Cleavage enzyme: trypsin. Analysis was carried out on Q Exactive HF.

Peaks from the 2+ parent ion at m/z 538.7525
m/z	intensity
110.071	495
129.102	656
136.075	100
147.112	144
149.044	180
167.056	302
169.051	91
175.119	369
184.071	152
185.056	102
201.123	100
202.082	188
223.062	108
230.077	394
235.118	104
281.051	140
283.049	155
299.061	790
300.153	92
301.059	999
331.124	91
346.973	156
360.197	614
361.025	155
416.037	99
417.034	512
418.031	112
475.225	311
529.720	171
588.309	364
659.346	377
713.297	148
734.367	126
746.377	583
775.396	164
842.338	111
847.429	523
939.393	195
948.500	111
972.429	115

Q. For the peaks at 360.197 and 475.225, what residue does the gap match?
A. Here the gap is 115.028, a match for aspartate (D) with its residue mass of 115.027.

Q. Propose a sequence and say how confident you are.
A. NDTSALDGQR [99%]

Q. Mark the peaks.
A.
  175.119 y1+
  202.082 a2+
  230.077 b2+
  300.153 int(ALD)
  331.124 b3+
  360.197 y3+
  475.225 y4+
  588.309 y5+
  659.346 y6+
  746.377 y7+
  847.429 y8+

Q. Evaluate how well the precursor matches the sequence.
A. We calculate m/z 538.7520, so the error is +1.0 ppm.

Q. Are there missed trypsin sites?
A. None were missed.

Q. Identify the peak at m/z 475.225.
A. mz=475.225; ion=y4+; description=the last 4 residues (DGQR), charge 1+

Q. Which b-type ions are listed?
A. b2 and b3.